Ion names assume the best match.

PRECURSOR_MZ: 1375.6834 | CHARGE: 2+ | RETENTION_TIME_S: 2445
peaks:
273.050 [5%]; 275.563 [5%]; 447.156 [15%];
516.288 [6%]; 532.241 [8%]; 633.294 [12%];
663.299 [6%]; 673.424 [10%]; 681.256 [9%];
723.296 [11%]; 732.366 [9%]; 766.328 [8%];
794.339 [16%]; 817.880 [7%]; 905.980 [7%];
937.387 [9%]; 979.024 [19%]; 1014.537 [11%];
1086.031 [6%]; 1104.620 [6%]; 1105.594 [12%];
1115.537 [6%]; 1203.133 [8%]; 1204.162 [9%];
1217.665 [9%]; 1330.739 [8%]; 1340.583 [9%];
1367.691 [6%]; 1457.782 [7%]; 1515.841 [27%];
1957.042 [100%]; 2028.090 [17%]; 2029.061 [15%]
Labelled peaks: y6 = 673.424 | y11 = 1217.665 | y12 +I = 1330.739 | y15 +GGA = 1515.841 | y19 = 1957.042 | y19 2+ = 979.024 | y20 +A = 2028.090 | y20 2+ = 1014.537 | b4 = 447.156 | b6 +IY = 723.296 | b7 +A = 794.339
Likeliest peptide: MEADIYAPC[Carbamidomethyl]ALGGAINDTTLSLLNVK (prob. 90%)
PTMs: carbamidomethylation on C9
Molecular formula: C119H196N30O40S2
Precursor mass error: -5.2 ppm
Intensity explained: 58%
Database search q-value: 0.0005
Protein: Glu/Leu/Phe/Val dehydrogenase family protein (MXAN_1074, Q1DDD9)
Location: 227-252
Precursor neutral mass: 2749.352 Da
Residues the ladder does not order: M1-D4, I5-Y6, P8-L11, G12-A14, N16-L20, S21-K26

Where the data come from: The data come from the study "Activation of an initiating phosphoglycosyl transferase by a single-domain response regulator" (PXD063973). The specimen is from Myxococcus xanthus DK 1622. Sample details: strain: DK1622 background; material: cells. The proteins had been digested by trypsin. Acquired on Orbitrap Exploris 480 with HCD.